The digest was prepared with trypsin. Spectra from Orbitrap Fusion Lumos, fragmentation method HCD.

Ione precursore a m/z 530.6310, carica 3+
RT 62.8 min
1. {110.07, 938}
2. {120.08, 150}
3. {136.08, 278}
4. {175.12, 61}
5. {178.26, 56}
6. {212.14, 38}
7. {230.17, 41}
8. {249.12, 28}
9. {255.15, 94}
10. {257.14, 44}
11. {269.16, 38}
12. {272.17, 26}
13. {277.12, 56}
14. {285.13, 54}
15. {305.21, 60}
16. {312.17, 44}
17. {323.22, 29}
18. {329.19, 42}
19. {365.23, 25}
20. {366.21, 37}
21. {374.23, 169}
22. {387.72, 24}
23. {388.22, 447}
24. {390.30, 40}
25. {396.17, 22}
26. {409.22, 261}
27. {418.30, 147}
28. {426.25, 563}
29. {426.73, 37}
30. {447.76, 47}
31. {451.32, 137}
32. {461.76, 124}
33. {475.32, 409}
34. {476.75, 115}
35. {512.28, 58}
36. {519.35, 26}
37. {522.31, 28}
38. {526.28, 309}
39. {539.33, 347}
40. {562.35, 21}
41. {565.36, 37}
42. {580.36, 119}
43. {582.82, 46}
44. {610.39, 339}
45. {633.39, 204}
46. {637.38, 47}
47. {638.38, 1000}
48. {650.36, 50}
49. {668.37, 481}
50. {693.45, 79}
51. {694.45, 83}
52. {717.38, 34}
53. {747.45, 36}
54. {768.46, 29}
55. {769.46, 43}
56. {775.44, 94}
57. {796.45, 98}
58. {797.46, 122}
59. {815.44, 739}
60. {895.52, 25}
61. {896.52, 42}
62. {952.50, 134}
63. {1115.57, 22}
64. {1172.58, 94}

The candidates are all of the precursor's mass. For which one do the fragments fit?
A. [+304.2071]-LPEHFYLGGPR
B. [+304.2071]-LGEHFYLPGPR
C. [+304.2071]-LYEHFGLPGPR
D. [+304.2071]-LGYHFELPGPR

Choice D, [+304.2071]-LGYHFELPGPR. Count of matched b and y ions: 5 for A, 11 for B, 9 for C and 19 for D.

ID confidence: high
What each peak is:
110.07 → imm(H)
120.08 → imm(F)
136.08 → imm(Y)
175.12 → y1+
249.12 → int. FE-CO
255.15 → y2-NH3+
257.14 → int. HF-CO
272.17 → y2+
277.12 → int. FE
285.13 → int. HF
305.21 → tag ion
312.17 → y3-NH3+
329.19 → y3+
388.22 → b4++
390.30 → a1+
409.22 → y4-NH3+
418.30 → b1+
426.25 → y4+
461.76 → b5++
475.32 → b2+
476.75 → y8++
522.31 → y5-NH3+
526.28 → b6++
539.33 → y5+
582.82 → b7++
610.39 → a3+
638.38 → b3+
650.36 → y6-H2O+
668.37 → y6+
747.45 → a4+
775.44 → b4+
815.44 → y7+
952.50 → y8+
1115.57 → y9+
1172.58 → y10+
Probable second peptide in the scan: [+304.2071]-ITNYVIEK[+304.2071]/3 at m/z 529.99, with y1+ 451.32, b2+ 519.35, y2+ 580.36, b3+ 633.39, y3+ 693.45, b4+ 796.45, b5+ 895.52